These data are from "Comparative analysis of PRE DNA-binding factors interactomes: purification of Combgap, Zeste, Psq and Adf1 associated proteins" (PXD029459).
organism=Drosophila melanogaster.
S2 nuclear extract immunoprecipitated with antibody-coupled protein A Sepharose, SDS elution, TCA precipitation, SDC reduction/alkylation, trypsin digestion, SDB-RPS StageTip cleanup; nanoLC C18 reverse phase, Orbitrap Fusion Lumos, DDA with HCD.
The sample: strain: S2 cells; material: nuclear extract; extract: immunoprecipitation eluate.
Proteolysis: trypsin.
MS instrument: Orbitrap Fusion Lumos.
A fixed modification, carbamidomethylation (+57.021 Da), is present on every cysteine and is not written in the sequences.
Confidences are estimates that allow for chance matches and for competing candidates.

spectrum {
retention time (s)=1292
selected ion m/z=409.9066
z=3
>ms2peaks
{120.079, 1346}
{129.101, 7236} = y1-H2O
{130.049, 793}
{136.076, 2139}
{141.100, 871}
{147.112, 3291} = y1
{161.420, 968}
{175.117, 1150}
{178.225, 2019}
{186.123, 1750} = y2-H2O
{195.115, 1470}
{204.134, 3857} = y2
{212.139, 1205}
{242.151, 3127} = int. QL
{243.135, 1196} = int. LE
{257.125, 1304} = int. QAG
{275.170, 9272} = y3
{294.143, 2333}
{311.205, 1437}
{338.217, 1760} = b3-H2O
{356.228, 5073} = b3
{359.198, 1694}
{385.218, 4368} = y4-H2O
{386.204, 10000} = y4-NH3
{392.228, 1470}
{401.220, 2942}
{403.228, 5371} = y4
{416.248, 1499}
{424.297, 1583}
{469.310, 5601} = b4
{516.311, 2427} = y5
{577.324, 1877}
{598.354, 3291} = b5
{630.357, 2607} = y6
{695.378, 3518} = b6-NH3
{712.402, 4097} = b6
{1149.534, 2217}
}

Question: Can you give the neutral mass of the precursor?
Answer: The neutral mass is 1226.698 Da, from (m/z − 1.00728) × 3.

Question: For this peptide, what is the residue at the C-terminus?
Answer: Lysine, symbol K.

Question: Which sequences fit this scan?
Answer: KVQLENIQAGK (0.99)